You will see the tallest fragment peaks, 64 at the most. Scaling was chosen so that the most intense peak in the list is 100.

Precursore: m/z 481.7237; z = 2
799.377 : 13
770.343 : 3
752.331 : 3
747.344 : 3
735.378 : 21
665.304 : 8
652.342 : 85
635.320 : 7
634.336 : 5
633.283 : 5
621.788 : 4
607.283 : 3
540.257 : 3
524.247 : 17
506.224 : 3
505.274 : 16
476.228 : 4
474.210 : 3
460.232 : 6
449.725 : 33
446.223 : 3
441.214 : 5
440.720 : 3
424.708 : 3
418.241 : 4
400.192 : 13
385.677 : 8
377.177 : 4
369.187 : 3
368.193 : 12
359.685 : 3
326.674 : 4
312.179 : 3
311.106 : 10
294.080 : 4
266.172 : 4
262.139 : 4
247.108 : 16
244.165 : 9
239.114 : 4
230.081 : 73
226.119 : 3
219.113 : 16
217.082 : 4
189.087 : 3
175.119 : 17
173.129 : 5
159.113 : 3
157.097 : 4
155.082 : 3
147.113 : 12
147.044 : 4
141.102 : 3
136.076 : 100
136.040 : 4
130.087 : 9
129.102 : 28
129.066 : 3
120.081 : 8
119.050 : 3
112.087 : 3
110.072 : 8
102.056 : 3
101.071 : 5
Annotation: 147.113 [y1 +K]; 262.139 [y2 +D]; 418.241 [y3 +R]; 505.274 [y4 +S]; 652.342 [y5 +F]; 326.674 [y5^2+]; 799.377 [y6 +M[+15.9949]]; 400.192 [y6^2+]; 311.106 [b2 +YM[+15.9949]]; 129.102 [y1-H2O]; 130.087 [y1-NH3]; 634.336 [y5-H2O]; 635.320 [y5-NH3]; 735.378 [y6-CH4SO]; 368.193 [y6-CH4SO^2+]; 247.108 [b2-CH4SO]; 752.331 [b6-CH4SO]; 449.725 [precursor-CH4SO^2+]; 112.087 [Imm-R-NH3]; 120.081 [Imm-F]; 136.076 [Imm-Y]
Call: YM[+15.9949]FSRDK
ID confidence: very high
Theoretical neutral mass: 961.4328 Da
Bond coverage: 6 of 6
Organism: Homo sapiens
Residues whose order the peaks leave open: none

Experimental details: This sample is of Homo sapiens origin. Sample conditions: material: ejaculated spermatozoa. Protease: trypsin. The fragments were produced by HCD.